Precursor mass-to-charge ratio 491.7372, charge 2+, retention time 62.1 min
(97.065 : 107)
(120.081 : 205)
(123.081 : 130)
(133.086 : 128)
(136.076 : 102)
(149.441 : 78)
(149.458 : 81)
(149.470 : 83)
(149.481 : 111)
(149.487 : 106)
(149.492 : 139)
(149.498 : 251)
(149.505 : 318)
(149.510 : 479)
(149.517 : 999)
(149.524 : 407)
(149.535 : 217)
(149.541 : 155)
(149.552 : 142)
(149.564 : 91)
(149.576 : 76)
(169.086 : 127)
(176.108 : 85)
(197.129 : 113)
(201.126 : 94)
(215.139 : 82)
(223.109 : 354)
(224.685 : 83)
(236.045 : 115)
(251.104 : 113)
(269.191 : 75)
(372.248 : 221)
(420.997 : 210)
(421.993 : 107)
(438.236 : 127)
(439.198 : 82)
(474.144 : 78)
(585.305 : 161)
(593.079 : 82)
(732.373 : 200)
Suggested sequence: SYFFGFSK
Confidence: probable
Calculated mass: 981.4596 Da | Mass error: +0.2 ppm | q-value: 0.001 | Protein match: Uncharacterized protein (PBANKA_0309200, A0A509AEB4) | Protein's organism: Plasmodium berghei | Order not fixed by the main ion series: S1-Y2, G5-K8
Peak annotations: 120.08 imm F; 136.08 imm Y; 223.11 a(2); 251.10 b(2); 438.24 y(4); 585.31 y(5); 732.37 y(6)

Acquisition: Material from Plasmodium berghei ANKA was analysed. The study examines how the cGMP-dependent protein kinase PKG controls calcium signals in malaria parasites through its partner protein ICM1. Phosphoproteomic analysis in Plasmodium berghei gametocytes maps a densely phosphorylated ICM1 region whose phosphorylation depends on PKG activity. Conditions of this sample: strain: ANKA. For digestion, trypsin was used. MS used: Orbitrap Fusion Lumos.